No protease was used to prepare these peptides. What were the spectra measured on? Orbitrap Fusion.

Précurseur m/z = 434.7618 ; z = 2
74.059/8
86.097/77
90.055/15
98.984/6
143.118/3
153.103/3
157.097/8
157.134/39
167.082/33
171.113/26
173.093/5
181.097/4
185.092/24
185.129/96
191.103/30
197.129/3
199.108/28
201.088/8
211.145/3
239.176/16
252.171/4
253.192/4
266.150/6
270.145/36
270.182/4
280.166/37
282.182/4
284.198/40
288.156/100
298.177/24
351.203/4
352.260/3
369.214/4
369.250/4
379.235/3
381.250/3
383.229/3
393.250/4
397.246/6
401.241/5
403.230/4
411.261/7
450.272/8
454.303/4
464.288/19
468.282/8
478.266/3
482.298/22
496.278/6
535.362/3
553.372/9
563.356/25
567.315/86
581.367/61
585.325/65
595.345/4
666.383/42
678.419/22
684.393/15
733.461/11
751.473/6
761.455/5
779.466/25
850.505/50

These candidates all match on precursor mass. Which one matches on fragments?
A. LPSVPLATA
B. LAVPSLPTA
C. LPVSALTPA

Answer B: LAVPSLPTA.

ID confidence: high, 99%
Fragment matches:
- 74.059: immonium T
- 86.097: immonium L/I
- 90.055: y1
- 143.118: internal AV-CO
- 157.097: internal PS-CO
- 157.134: a2
- 167.082: internal PS-H2O
- 171.113: internal AV
- 173.093: y2-H2O
- 181.097: internal PT-H2O
- 185.092: internal PS
- 185.129: b2
- 191.103: y2
- 197.129: internal VP
- 199.108: internal PT
- 211.145: internal LP
- 270.145: y3-H2O
- 280.166: internal PSL-H2O
- 284.198: b3
- 288.156: y3
- 298.177: internal PSL
- 381.250: b4
- 383.229: y4-H2O
- 397.246: internal VPSL
- 401.241: y4
- 450.272: b5-H2O
- 468.282: b5
- 496.278: internal PSLPT
- 553.372: a6
- 563.356: b6-H2O
- 567.315: y6-H2O
- 581.367: b6
- 585.325: y6
- 666.383: y7-H2O
- 678.419: b7
- 684.393: y7
- 751.473: a8
- 761.455: b8-H2O
- 779.466: b8